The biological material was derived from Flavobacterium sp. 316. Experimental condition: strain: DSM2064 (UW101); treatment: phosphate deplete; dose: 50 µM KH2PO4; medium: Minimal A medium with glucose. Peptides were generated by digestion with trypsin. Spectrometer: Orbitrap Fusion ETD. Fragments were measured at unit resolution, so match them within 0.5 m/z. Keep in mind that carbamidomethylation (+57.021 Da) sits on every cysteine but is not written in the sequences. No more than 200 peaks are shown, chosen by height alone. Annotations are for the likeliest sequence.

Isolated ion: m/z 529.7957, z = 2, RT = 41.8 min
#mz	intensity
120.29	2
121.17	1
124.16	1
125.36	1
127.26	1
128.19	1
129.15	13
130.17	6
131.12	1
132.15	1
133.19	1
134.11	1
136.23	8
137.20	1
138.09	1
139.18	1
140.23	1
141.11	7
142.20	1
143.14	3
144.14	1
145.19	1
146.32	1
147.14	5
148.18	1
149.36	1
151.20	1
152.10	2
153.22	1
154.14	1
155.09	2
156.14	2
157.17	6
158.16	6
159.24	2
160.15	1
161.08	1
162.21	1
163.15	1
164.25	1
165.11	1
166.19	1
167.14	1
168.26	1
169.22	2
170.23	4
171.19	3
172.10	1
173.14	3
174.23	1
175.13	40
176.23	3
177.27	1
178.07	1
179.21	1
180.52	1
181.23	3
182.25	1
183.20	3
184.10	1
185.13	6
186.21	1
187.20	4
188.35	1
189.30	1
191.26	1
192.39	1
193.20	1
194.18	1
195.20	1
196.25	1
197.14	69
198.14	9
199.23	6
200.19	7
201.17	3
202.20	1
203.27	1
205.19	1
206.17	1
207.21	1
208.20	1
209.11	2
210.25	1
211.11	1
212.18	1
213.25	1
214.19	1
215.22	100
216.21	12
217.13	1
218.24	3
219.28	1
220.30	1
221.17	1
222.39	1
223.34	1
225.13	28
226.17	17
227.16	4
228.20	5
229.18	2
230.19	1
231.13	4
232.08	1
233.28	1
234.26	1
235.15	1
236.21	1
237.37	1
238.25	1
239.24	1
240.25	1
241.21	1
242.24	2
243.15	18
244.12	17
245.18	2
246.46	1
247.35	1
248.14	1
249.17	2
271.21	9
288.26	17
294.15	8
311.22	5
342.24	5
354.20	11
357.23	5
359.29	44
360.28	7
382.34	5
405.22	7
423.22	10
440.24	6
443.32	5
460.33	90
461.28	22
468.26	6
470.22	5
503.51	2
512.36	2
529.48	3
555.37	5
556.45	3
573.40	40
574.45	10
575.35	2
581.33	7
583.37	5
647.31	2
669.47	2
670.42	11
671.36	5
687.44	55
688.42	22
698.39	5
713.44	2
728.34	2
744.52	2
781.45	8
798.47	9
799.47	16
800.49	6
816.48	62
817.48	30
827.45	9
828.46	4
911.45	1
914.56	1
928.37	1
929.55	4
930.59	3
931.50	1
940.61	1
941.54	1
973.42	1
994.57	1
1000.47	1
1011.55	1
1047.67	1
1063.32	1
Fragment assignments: y1 (175.13); y2 (288.26); y3 (359.29); y4 (460.33); y5 (573.40); y6 (687.44); y7 (816.48); y8 (929.55); b2 (243.15); y1-H2O (157.17); y1-NH3 (158.16); y2-NH3 (271.21); y3-NH3 (342.24); y4-NH3 (443.32); y5-H2O (555.37); y6-H2O (669.47); y6-NH3 (670.42); y7-H2O (798.47); y7-NH3 (799.47); b2-H2O (225.13); b3-H2O (354.20); b4-H2O (468.26); b5-H2O (581.33); a2 (215.22); y3 M+1 (360.28); y4 M+1 (461.28); y5 M+1 (574.45); y6-NH3 M+1 (671.36); y6 M+1 (688.42); y7-NH3 M+1 (800.49); y7 M+1 (817.48)
Call: ELENLTALR
Estimated confidence: confident, 99%
Other contenders: none close
Chemical formula: C45H79N13O16
Calculated mass: 1057.5768 Da
Backbone bonds with an ion: 8 of 8
Order taken from the database: none